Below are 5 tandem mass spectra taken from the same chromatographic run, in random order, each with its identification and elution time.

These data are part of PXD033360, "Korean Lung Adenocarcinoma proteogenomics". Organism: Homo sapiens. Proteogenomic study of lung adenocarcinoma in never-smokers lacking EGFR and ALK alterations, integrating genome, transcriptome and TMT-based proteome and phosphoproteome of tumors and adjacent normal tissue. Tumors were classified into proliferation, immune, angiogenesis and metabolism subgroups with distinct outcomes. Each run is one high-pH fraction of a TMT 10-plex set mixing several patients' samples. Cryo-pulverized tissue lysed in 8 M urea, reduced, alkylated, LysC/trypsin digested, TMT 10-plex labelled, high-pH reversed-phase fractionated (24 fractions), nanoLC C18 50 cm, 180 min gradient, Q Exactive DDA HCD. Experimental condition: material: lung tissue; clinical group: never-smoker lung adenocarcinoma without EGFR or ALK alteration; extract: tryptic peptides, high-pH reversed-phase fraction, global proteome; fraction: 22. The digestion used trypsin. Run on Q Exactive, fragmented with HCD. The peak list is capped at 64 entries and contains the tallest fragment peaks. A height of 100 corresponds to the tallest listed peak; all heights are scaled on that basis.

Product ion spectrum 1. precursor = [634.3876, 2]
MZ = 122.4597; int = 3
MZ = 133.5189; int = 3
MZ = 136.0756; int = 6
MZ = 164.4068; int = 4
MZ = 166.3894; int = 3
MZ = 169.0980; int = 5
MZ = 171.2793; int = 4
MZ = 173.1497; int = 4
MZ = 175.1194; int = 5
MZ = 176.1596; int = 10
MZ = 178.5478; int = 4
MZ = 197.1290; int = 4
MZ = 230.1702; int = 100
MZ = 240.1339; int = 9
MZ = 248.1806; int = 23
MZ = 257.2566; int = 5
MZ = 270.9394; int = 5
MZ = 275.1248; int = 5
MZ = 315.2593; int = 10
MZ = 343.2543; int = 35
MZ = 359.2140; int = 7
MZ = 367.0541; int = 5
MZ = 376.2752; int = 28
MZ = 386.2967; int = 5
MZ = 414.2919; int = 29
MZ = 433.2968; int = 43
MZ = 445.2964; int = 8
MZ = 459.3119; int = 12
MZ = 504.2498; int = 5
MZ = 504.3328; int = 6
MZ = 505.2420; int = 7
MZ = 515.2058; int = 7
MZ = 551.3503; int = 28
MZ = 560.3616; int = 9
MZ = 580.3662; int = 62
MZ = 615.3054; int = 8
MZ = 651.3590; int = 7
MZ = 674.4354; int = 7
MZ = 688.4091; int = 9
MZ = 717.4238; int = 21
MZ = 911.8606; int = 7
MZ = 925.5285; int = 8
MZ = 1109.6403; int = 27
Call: (+229.16)-LAHHFGK(+229.16) (99%)
Fragment annotation: {"cleaved tag": 230.1702, "int(HH)": 275.1248, "a1": 315.2593, "b1": 343.2543, "y4++": 359.2140, "y1": 376.2752, "a2": 386.2967, "b2": 414.2919, "y2": 433.2968, "b3": 551.3503, "y3": 580.3662, "b4": 688.4091, "y4": 717.4238, "y6": 925.5285}
Elution time: 89.9 minutes

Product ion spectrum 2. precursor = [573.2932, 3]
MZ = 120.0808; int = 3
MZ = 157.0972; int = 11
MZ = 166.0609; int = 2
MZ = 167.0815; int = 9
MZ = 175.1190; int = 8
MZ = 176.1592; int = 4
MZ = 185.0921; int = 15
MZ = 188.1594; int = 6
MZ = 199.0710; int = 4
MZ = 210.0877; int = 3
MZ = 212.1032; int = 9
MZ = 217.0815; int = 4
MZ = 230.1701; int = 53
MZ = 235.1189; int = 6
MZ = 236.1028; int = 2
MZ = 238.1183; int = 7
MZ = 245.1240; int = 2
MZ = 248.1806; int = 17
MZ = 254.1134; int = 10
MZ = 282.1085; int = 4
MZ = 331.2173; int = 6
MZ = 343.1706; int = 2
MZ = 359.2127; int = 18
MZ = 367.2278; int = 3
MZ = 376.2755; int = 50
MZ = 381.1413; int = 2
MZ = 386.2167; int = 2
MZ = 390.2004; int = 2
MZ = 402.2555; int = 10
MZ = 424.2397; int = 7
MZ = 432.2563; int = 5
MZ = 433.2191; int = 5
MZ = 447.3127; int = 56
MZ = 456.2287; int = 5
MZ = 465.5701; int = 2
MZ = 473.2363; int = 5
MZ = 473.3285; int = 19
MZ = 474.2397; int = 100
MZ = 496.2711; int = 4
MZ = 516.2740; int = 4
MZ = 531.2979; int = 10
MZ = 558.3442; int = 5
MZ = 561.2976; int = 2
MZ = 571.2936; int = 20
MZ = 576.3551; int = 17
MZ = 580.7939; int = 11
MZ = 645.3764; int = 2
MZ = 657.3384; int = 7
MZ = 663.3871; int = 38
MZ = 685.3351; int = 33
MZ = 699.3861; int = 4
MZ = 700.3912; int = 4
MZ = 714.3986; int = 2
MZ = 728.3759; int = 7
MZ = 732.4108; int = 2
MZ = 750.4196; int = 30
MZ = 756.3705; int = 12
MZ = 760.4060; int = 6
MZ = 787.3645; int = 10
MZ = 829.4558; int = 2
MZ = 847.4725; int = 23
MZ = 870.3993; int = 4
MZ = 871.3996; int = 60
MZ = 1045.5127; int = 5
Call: (+229.16)-EDPNADPSSEAK(+229.16) (99%)
Fragment annotation: {"int(PS-CO)": 157.0972, "int(PS-H2O)": 167.0815, "int(PS)": 185.0921, "int(SE-H2O)": 199.0710, "int(PN)": 212.1032, "int(SE)": 217.0815, "cleaved tag": 230.1701, "a1": 331.2173, "b1": 359.2127, "y1": 376.2755, "y6++": 424.2397, "y2": 447.3127, "b2-H2O": 456.2287, "y7-NH3++": 473.2363, "b2": 474.2397, "y3-H2O": 558.3442, "b3": 571.2936, "y3": 576.3551, "y4-H2O": 645.3764, "a4": 657.3384, "y4": 663.3871, "b4": 685.3351, "a5": 728.3759, "y5-H2O": 732.4108, "y5": 750.4196, "b5": 756.3705, "y6-H2O": 829.4558, "y6": 847.4725, "b6": 871.3996}
Elution time: 95.4 minutes

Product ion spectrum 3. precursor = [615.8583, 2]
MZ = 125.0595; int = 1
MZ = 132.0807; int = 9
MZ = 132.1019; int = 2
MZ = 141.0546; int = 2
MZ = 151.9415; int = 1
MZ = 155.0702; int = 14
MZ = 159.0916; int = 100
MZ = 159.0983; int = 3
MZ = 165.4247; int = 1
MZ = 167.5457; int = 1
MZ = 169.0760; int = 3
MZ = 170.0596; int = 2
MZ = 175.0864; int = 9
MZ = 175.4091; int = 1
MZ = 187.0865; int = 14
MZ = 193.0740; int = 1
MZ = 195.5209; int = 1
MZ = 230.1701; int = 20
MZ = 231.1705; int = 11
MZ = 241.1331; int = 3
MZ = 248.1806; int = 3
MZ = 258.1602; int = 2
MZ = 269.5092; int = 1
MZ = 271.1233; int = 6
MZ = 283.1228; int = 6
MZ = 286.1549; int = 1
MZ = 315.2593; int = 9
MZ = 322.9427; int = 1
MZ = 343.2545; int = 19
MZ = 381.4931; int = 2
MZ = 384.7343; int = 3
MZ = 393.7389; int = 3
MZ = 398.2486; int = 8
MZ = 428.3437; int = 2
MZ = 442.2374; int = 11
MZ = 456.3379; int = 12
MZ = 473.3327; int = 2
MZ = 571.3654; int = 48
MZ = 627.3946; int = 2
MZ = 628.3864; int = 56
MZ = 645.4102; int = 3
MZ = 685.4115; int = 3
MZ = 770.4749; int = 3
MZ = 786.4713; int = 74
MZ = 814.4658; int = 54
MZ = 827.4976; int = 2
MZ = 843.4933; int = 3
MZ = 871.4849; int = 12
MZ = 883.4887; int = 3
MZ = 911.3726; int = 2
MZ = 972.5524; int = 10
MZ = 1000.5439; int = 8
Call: (+229.16)-LLDGWWVI (99%)
Fragment annotation: {"y1": 132.1019, "immonium W": 159.0916, "cleaved tag": 230.1701, "y2": 231.1705, "int(WV-CO)": 258.1602, "int(WV)": 286.1549, "a1": 315.2593, "b1": 343.2545, "a2": 428.3437, "b2": 456.3379, "b3": 571.3654, "b4": 628.3864, "a5": 786.4713, "b5": 814.4658, "a6": 972.5524, "b6": 1000.5439}
Elution time: 182.6 minutes

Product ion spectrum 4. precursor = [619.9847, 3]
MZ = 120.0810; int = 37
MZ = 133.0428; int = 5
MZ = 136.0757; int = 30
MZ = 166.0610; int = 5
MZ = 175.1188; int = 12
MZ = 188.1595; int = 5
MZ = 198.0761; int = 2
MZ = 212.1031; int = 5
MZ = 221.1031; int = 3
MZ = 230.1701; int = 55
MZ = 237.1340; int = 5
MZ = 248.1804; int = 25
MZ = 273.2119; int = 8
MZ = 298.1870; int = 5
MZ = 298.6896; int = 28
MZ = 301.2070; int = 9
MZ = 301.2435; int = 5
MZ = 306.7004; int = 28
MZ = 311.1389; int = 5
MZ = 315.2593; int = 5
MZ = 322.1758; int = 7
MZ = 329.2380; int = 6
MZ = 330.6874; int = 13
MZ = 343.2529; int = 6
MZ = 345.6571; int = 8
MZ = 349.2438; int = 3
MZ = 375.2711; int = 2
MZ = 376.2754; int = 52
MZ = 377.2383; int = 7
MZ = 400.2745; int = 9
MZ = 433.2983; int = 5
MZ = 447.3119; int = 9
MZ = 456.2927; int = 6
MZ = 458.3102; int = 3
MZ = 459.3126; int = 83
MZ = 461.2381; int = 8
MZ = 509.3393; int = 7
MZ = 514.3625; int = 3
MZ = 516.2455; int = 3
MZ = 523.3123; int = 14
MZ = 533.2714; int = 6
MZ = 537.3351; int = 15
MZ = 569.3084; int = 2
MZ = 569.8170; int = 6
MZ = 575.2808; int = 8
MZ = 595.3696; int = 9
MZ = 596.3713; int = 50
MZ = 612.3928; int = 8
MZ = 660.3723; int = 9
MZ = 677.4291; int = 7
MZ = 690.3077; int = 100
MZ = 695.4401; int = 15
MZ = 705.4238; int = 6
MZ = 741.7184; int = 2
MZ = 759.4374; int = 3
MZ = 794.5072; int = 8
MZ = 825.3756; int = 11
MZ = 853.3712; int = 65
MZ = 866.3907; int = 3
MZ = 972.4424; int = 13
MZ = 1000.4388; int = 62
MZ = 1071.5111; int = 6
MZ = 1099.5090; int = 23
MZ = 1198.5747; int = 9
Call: (+229.16)-AC(+57.02)NDYFVVHM(+15.99)K(+229.16) (99%)
Fragment annotation: {"immonium F": 120.0810, "immonium C(cam)": 133.0428, "immonium Y": 136.0757, "cleaved tag": 230.1701, "int(VH)": 237.1340, "a1": 273.2119, "y3-CH4SO++": 298.6896, "b1": 301.2070, "int(YF)": 311.1389, "y3-NH3++": 322.1758, "y3++": 330.6874, "y1": 376.2754, "y2-CH4SO": 459.3126, "b2": 461.2381, "y2": 523.3123, "b3": 575.2808, "y3-CH4SO": 596.3713, "y3": 660.3723, "b4": 690.3077, "y4-CH4SO": 695.4401, "y4": 759.4374, "y5-CH4SO": 794.5072, "a5": 825.3756, "b5": 853.3712, "a6": 972.4424, "b6": 1000.4388, "a7": 1071.5111, "b7": 1099.5090, "b8": 1198.5747}
Elution time: 119.2 minutes

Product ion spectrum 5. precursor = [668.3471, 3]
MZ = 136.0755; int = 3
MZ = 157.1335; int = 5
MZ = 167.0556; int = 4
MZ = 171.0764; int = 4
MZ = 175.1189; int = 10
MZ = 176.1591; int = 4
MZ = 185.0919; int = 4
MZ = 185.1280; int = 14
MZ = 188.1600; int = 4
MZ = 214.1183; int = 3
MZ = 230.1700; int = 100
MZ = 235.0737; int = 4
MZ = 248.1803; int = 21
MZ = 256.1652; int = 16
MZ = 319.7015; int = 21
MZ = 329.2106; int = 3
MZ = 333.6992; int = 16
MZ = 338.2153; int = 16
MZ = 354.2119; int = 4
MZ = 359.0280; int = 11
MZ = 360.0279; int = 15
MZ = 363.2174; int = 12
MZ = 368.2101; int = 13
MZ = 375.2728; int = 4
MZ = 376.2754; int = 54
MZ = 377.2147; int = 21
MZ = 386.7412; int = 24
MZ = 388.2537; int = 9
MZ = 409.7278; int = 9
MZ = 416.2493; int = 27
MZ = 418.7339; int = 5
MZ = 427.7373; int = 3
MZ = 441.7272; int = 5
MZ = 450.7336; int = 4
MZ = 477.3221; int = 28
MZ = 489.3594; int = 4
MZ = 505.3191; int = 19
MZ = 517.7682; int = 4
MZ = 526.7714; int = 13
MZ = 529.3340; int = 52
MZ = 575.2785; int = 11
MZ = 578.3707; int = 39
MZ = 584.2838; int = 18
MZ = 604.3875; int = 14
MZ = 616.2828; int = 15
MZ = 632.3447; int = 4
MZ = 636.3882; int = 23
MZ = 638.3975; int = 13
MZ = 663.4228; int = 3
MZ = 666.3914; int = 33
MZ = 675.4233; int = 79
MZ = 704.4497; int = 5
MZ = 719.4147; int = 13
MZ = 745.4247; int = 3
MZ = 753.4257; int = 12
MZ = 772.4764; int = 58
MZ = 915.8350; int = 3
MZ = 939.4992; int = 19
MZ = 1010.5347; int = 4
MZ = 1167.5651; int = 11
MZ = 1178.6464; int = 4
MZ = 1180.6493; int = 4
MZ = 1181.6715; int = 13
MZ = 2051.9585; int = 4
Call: (+229.16)-WLHSM(+15.99)TDDPPTTK(+229.16) (99%)
Fragment annotation: {"cleaved tag": 230.1700, "int(SM(+15.99))": 235.0737, "y4-H2O++": 329.2106, "b3++": 333.6992, "y4++": 338.2153, "b4-H2O++": 368.2101, "y1": 376.2754, "b4++": 377.2147, "y5++": 386.7412, "a1": 388.2537, "b1": 416.2493, "b5-H2O++": 441.7272, "b5++": 450.7336, "y2": 477.3221, "b2": 529.3340, "y3": 578.3707, "b8++": 616.2828, "a3": 638.3975, "b3": 666.3914, "y4": 675.4233, "b4": 753.4257, "y5": 772.4764, "b8-CH4SO": 1167.5651}
Elution time: 116.2 minutes